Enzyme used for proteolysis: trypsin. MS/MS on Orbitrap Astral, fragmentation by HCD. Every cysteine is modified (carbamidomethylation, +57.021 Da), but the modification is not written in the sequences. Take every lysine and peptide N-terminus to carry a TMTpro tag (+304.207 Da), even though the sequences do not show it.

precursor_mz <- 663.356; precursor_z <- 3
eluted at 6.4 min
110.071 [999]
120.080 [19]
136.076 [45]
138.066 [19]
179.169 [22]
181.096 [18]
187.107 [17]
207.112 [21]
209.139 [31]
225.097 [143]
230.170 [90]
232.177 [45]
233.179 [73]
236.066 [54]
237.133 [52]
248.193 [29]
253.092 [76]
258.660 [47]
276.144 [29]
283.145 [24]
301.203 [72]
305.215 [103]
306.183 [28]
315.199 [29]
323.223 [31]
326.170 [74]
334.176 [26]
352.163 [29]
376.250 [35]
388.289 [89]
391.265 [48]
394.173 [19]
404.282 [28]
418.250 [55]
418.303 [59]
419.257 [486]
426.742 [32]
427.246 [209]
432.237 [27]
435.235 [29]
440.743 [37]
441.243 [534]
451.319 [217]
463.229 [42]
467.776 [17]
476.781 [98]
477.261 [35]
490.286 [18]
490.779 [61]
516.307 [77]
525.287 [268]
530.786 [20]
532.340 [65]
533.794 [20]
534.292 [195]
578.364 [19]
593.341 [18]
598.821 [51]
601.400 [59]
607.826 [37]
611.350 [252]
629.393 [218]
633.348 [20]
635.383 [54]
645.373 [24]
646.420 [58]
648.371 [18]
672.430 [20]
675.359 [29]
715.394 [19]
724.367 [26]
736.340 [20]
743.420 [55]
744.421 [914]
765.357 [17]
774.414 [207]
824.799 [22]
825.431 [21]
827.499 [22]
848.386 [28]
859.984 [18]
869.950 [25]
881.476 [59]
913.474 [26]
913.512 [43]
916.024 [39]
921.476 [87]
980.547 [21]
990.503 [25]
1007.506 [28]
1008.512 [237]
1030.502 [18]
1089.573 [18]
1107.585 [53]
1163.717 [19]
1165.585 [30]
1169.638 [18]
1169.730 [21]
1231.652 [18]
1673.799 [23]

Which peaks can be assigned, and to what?
imm(H) 110.071 | imm(F) 120.080 | imm(Y) 136.076 | int VS 187.107 | int HV-CO 209.139 | int DH-CO 225.097 | int HV 237.133 | int DH 253.092 | whole tag 305.215 | int PID 326.170 | int VSF 334.176 | int DHV 352.163 | a1 391.265 | b1 419.257 | b5-H2O²⁺ 432.237 | b5²⁺ 441.243 | y1 451.319 | int PIDH 463.229 | b6²⁺ 490.779 | b2 516.307 | b7-H2O²⁺ 525.287 | b7²⁺ 534.292 | y2-H2O 593.341 | b8-H2O²⁺ 598.821 | a3 601.400 | b8²⁺ 607.826 | y2 611.350 | b3 629.393 | b4 744.421 | y3 774.414 | b5 881.476 | y4 921.476 | b6 980.547 | y5-H2O 990.503 | y5 1008.512 | y6-H2O 1089.573 | y6 1107.585

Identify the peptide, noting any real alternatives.
1. NPIDHVSFYCK - 0.99